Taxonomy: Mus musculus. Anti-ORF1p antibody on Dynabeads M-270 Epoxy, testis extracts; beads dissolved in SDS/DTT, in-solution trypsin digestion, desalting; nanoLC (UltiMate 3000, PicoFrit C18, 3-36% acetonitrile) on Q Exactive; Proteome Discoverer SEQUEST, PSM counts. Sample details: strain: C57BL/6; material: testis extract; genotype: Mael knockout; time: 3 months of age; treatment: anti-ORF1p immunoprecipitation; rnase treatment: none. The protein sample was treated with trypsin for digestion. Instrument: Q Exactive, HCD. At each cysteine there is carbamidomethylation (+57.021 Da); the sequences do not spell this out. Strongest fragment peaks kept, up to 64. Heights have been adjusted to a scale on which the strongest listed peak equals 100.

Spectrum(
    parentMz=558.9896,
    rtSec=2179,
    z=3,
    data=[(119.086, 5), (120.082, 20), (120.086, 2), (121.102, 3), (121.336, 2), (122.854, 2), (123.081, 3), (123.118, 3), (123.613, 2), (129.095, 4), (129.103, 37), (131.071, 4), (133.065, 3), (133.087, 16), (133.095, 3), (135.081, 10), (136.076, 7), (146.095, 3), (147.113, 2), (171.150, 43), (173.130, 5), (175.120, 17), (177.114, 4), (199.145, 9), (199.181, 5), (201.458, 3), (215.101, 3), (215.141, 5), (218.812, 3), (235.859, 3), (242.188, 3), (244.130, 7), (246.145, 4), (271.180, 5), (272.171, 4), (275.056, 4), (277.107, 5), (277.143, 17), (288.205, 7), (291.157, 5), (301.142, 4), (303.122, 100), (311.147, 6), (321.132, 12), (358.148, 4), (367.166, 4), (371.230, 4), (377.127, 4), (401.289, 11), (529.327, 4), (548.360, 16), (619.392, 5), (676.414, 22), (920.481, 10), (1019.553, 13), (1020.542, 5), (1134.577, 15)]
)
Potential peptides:
- VVTLKDVEDGAFLLR | high
Modified residues: none | Elemental formula: C76H127N19O23 | Calculated mass: 1673.9352 Da | Precursor error: +7.0 ppm | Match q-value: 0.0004 | Precursor neutral mass: 1673.947 Da | Residues the ladder does not order: T3-K5, E8-D9
What each peak is: a2 (171.150); y6 (676.414); immonium F (120.082); y1 (175.120); y4 (548.360); y10 (1134.577); y9 (1019.553); y3 (401.289); y8 (920.481); b2 (199.145); y2 (288.205); y5 (619.392); y2-17 (271.180)